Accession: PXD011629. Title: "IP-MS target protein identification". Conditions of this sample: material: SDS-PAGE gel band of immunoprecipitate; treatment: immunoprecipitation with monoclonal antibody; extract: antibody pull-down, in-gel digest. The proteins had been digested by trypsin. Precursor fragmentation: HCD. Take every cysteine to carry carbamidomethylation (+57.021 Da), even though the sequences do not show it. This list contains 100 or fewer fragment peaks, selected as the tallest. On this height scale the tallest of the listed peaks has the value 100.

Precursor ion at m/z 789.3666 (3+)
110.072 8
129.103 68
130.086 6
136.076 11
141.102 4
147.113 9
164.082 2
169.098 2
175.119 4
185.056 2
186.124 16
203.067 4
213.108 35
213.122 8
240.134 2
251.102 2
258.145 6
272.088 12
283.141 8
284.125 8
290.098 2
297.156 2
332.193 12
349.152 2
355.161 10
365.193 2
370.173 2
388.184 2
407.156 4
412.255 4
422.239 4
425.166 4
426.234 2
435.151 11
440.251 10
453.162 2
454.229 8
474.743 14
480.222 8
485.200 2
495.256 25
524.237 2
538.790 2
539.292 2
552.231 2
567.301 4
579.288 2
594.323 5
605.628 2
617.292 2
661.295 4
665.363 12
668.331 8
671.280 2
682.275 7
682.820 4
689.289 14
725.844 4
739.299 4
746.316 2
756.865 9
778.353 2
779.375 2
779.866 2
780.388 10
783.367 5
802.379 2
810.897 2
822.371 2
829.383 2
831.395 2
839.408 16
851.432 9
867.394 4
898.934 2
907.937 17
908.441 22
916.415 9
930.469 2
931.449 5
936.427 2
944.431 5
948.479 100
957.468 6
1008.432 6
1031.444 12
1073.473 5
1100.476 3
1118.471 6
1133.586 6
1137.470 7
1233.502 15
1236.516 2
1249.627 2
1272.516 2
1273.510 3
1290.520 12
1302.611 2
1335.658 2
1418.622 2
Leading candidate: KKMAATLEM(ox)LCCYCPAQFK (confidence 0.60) / KKM(ox)AATLEMLCCYCPAQFK (confidence 0.25)
From protein: Casein kinase I (A0A804UJC1)
Annotated peaks, taking the likeliest candidate:
mz,ion
129.103,b2^2
1233.502,y9
136.076,imm. Y
147.113,y1
1133.586,b10
130.086,y1-NH3
783.367,prec-H2O^3
1073.473,y8
567.301,b10^2
422.239,y3